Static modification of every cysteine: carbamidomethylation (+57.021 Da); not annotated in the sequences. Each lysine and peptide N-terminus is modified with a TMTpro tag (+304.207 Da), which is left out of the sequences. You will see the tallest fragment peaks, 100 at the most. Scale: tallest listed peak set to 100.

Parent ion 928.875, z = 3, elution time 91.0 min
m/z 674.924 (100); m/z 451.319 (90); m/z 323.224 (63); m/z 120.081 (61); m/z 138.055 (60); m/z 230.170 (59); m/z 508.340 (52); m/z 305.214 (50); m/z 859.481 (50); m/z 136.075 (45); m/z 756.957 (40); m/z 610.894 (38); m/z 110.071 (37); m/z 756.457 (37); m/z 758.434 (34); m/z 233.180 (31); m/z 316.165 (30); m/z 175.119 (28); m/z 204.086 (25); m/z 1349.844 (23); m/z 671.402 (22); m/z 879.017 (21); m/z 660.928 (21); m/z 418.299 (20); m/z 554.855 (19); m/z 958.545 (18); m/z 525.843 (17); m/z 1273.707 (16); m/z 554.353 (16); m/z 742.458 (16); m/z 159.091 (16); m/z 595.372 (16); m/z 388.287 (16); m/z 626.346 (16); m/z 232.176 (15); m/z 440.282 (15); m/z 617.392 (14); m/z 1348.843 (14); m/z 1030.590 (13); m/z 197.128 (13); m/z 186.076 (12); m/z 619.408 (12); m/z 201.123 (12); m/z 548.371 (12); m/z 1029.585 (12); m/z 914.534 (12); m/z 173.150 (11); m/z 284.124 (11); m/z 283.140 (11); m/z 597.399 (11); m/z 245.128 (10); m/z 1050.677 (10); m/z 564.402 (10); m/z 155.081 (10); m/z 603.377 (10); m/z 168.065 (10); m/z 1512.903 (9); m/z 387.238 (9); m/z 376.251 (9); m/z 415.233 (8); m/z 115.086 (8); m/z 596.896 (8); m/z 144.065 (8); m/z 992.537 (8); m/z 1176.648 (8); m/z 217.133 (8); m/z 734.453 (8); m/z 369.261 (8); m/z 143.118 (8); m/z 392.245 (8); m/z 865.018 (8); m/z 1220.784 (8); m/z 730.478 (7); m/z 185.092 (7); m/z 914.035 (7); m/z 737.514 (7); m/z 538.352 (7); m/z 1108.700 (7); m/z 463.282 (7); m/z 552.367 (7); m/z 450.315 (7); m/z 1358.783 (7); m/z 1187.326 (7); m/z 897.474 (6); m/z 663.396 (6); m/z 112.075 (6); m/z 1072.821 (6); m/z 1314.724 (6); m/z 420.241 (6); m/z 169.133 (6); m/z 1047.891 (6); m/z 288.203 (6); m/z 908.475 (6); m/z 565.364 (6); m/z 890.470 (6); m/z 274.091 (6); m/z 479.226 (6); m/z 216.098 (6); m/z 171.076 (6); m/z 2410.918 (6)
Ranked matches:
- KALEGLQYPFAVTSYGK (confident)
Theoretical neutral mass: 2783.6043 Da; Explained intensity: 48%; Bonds covered: 14 of 16; Protein match: Nidogen-1 (NID1, P14543); Measured neutral mass: 2783.603 Da; Residues the ladder does not order: A2-E4
Ion assignments:
120.081 → imm. F
136.075 → imm. Y
305.214 → intact tag
316.165 → internal PFA
369.261 → b1^2+
415.233 → internal PFAV
451.319 → y1
479.226 → internal YPFA
508.340 → y2
525.843 → b4^2+
554.353 → b5^2+
554.855 → b5^2+ M+1
610.894 → b6^2+
671.402 → y3
674.924 → b7^2+
737.514 → b1
756.457 → b8^2+
756.957 → b8^2+ M+1
758.434 → y4
859.481 → y5
914.035 → b11^2+
914.534 → b11^2+ M+1
958.545 → y6
1029.585 → y7
1030.590 → y7 M+1
1050.677 → b4
1176.648 → y8
1220.784 → b6
1273.707 → y9
1348.843 → b7

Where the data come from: Species: Homo sapiens. Digestion was done with trypsin. Setup: Orbitrap Exploris 480, HCD.